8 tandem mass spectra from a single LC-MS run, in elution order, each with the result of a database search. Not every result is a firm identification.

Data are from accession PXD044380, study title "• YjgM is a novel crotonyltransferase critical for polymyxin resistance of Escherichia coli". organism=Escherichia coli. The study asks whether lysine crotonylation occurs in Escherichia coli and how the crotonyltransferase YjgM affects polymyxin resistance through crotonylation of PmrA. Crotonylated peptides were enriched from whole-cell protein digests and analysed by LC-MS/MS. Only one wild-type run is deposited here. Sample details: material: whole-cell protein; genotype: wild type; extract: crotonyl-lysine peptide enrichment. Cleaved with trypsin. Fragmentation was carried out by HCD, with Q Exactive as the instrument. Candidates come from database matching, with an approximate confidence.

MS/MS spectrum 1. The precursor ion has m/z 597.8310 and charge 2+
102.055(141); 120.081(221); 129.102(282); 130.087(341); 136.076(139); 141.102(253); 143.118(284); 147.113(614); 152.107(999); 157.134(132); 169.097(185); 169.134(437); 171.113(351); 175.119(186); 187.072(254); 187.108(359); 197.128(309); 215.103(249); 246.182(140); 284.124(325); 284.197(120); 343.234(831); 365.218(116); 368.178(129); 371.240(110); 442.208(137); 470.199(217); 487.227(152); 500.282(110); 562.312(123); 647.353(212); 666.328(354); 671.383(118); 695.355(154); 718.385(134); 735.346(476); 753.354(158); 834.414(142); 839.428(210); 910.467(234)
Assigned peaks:
ion	m/z
y1	147.113
y3	365.218
y6	839.428
y7	910.467
b2	171.113
b3	284.197
y1-H2O	129.102
y1-NH3	130.087
a2	143.118
Imm-F	120.081
Imm-Y	136.076
Putative peptide: VALADK(+68.03)YFAK as its M+1 isotope (good, 90%)

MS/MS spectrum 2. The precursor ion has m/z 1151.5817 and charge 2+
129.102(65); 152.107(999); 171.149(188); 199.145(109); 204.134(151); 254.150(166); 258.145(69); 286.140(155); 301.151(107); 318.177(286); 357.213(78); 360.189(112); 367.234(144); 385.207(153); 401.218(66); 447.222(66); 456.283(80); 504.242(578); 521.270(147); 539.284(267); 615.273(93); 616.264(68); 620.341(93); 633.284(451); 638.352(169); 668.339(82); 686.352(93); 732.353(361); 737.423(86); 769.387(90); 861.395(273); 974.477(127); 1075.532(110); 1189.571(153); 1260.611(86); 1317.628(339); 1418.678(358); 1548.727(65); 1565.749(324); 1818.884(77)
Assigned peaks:
ion	m/z
y2	204.134
y3	318.177
y4	447.222
y5	504.242
y6	633.284
y7	732.353
y8	861.395
y9	974.477
y10	1075.532
y11	1189.571
y12	1260.611
y13	1317.628
y14	1418.678
y15	1565.749
y17	1818.884
b2	199.145
b7	737.423
y1-H2O	129.102
y3-NH3	301.151
y6-H2O	615.273
y6-NH3	616.264
y15-NH3	1548.727
a2	171.149
internal GK(+68.03)	254.150
internal N(+0.98)GL	286.140
internal LGK(+68.03)	367.234
internal VN(+0.98)GL	385.207
internal GK(+68.03)F	401.218
Putative peptide: VVN(+0.98)GLGK(+68.03)FTGANTLEVEGENGK (good, 90%)

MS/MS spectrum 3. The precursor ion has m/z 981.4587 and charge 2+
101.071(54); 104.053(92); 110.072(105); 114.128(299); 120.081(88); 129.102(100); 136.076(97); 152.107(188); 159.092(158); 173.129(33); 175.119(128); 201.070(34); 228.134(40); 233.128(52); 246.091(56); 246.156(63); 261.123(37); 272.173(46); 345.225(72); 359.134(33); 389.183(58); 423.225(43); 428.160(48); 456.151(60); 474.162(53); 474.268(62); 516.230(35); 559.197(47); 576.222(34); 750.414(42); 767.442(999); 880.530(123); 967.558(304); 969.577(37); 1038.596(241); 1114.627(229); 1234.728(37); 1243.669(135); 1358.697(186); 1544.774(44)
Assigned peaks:
ion	m/z
y1	175.119
y2	246.156
y3	345.225
y4	474.268
y6	767.442
y7	880.530
y8	967.558
y9	1114.627
y10	1243.669
y11	1358.697
y12	1544.774
b2	246.091
y6-NH3	750.414
internal N(+0.98)GW	359.134
internal PK(+68.03)E	423.225
internal N(+0.98)GWD	474.162
Imm-M	104.053
Imm-F	120.081
Imm-W	159.092
Putative peptide: MNN(+0.98)GWDEFSIPK(+68.03)EVAR (good, 85%)

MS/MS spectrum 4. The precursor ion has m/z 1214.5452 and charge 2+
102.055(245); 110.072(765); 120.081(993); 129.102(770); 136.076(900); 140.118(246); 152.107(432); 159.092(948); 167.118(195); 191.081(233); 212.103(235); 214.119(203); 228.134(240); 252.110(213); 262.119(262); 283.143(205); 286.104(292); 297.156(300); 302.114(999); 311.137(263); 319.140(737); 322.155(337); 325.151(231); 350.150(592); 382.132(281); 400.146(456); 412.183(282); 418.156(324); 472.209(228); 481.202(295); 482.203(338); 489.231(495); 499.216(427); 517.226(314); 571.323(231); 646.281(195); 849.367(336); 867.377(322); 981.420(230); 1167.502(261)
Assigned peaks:
ion	m/z
y2	319.140
y3	482.203
y6	867.377
y7	981.420
y8	1167.502
b5	418.156
b6	517.226
y2-NH3	302.114
y6-H2O	849.367
b3-H2O	286.104
b5-H2O	400.146
b6-H2O	499.216
b7-H2O	646.281
a6	489.231
internal GGV	214.119
internal QV	228.134
internal NH	252.110
internal FN	262.119
internal FY-CO	283.143
internal FY	311.137
internal YW-CO	322.155
internal YW	350.150
internal TFY	412.183
Imm-E	102.055
Imm-H	110.072
Imm-F	120.081
Imm-Y	136.076
Imm-W	159.092
Putative peptide: SSEGGVFNNAAQVWNHTFYWN (good, 90%)

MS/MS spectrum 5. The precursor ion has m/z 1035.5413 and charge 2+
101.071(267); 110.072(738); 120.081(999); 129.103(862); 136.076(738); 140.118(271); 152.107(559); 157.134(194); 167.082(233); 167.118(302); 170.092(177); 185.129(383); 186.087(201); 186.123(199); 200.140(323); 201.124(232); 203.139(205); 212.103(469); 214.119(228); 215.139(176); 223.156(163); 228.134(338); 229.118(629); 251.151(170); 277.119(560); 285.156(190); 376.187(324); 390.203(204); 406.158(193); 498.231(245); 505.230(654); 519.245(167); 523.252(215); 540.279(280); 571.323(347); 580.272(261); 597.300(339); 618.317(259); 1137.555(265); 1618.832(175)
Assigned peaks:
ion	m/z
y2	203.139
b2	229.118
b3	376.187
b4	505.230
b5	618.317
y2-H2O	185.129
a2	201.124
internal ANV	285.156
internal FEI	390.203
internal EFEI	519.245
internal PSAANV	540.279
Imm-F	120.081
Putative peptide: VEFEITN(+0.98)GAK(+68.03)GPSAANVIAL (speculative, 25%) / VEFEITNGAK(+68.03)GPSAAN(+0.98)VIAL (speculative, 10%)

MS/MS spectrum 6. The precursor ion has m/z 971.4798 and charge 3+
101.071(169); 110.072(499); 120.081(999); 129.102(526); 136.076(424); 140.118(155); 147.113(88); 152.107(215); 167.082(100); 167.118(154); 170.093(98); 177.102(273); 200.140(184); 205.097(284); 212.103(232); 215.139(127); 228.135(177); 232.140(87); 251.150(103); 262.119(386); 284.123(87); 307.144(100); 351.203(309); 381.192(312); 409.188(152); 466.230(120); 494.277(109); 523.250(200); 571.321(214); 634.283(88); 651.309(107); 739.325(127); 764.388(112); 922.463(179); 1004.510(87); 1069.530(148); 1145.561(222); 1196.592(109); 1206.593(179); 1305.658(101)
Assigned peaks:
ion	m/z
y1	147.113
y3	351.203
y4	466.230
y5	523.250
y6	651.309
y7	764.388
y9	922.463
y10	1069.530
y11	1206.593
y12	1305.658
y21²⁺	1145.561
b2	205.097
b3	262.119
b4	409.188
y1-H2O	129.102
y6-NH3	634.283
a2	177.102
a4	381.192
internal IT	215.139
internal PAD	284.123
Imm-Q	101.071
Imm-H	110.072
Imm-F	120.081
Putative peptide: GFGFITPADGSK(+68.03)DVFVHFSAIQGN(+0.98)GFK (tentative, 40%)

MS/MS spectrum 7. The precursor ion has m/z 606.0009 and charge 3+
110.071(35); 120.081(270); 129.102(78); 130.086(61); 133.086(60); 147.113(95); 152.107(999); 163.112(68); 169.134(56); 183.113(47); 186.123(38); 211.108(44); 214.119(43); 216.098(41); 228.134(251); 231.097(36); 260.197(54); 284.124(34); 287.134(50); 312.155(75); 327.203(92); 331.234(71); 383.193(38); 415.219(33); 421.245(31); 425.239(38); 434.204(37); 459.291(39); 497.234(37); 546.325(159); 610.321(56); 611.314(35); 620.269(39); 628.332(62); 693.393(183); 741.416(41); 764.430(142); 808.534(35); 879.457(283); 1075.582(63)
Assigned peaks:
ion	m/z
y1	147.113
y2	260.197
y3	331.234
y4	459.291
y5	546.325
y6	693.393
y7	764.430
y8	879.457
y9	1075.582
b2	228.134
b3	327.203
b6	628.332
b7	741.416
y1-H2O	129.102
y1-NH3	130.086
b2-NH3	211.108
b6-H2O	610.321
internal NV-CO	186.123
internal NV	214.119
internal SQ	216.098
internal TE	231.097
internal SQA	287.134
internal K(+68.03)N(+0.98)	312.155
internal K(+68.03)N(+0.98)A	383.193
internal ATEL	415.219
internal LK(+68.03)N(+0.98)	425.239
internal AFSQ	434.204
Imm-F	120.081
Putative peptide: INVATELK(+68.03)N(+0.98)AFSQALK (good, 90%)

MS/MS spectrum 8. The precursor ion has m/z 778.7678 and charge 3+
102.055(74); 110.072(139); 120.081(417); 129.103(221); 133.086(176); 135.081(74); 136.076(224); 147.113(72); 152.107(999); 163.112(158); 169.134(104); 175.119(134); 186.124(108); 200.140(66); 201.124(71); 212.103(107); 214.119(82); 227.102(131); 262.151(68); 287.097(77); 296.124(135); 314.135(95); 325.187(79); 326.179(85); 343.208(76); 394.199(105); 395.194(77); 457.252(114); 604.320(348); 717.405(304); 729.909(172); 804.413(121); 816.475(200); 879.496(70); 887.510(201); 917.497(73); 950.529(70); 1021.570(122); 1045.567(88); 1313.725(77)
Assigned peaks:
ion	m/z
y1	175.119
y3	343.208
y4	457.252
y5	604.320
y6	717.405
y7	816.475
y8	887.510
y12	1313.725
b3	287.097
b8	879.496
b9	950.529
b10	1021.570
y3-NH3	326.179
internal PES-H2O	296.124
internal PES	314.135
Imm-E	102.055
Imm-F	120.081
Putative peptide: N(+0.98)GNILAK(+68.03)VAAPESLAVLFNPAR (speculative, 35%)